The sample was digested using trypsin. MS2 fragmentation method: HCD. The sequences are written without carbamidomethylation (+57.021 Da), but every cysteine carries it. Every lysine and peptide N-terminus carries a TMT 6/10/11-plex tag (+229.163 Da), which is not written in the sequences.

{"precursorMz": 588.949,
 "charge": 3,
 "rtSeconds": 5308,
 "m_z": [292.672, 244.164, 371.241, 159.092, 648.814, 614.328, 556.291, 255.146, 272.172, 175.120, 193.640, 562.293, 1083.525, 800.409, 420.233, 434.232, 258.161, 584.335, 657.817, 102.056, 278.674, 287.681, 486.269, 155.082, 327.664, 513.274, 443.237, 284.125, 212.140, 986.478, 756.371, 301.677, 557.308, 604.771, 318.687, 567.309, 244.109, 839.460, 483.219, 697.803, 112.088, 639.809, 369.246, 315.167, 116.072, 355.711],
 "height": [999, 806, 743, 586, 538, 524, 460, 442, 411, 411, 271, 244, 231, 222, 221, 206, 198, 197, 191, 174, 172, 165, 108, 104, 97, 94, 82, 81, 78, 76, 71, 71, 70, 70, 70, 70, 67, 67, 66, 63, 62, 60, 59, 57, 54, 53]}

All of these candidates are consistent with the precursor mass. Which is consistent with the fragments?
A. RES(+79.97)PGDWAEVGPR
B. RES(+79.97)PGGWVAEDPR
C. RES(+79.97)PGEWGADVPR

C
For the b and y ions, the match counts are 8 for A, 6 for B and 14 for C.

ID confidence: 99%
Peak labels:
y1 175.120
y2 272.172
y3 371.241
y4 486.269
y5 557.308
y6 614.328
y7 800.409
y9 986.478
y10 1083.525
b1(2+) 193.640
b2(2+) 258.161
b6(2+) 483.219
b8(2+) 604.771
b10(2+) 697.803
y2-NH3 255.146
b3-H3PO4 584.335
b3-H3PO4(2+) 292.672
b6-H3PO4(2+) 434.232
b10-H3PO4(2+) 648.814
parent-H3PO4(3+) 556.291
int. PG 155.082
int. WG 244.109
int. PGE 284.125
immonium E 102.056
immonium R-NH3 112.088
immonium W 159.092